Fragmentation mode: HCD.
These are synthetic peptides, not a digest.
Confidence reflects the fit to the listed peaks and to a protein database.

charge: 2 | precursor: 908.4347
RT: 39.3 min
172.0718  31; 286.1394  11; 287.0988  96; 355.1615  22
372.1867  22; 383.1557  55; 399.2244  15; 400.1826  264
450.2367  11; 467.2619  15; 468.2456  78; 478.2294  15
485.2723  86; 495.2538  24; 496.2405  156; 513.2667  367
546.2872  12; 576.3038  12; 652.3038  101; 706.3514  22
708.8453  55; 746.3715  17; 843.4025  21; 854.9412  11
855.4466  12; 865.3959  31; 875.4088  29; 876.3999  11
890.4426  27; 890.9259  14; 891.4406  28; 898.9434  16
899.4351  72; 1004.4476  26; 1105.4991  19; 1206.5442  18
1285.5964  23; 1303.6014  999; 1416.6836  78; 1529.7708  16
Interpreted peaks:
y4+	546.2872
y6+	746.3715
y7+	875.4088
y8+	1004.4476
y9+	1105.4991
y10+	1206.5442
y11+	1303.6014
y11++	652.3038
y12+	1416.6836
y12++	708.8453
y13+	1529.7708
b2+	172.0718
b3+	287.0988
b4+	400.1826
b5+	513.2667
y11-H2O+	1285.5964
b4-NH3+	383.1557
b5-H2O+	495.2538
b5-NH3+	496.2405
a4+	372.1867
a5+	485.2723
precursor-H2O++	899.4351
int. GDL	286.1394
int. GDLL	399.2244
Putative IDs:
  NGDLLPTTEEAEELER (0.99)
Modified residues: none | Mass error: +0.8 ppm | Intensity explained: 88% | Observed mass: 1814.855 Da | Order taken from the database: N1-G2, A11-E12, E13-R16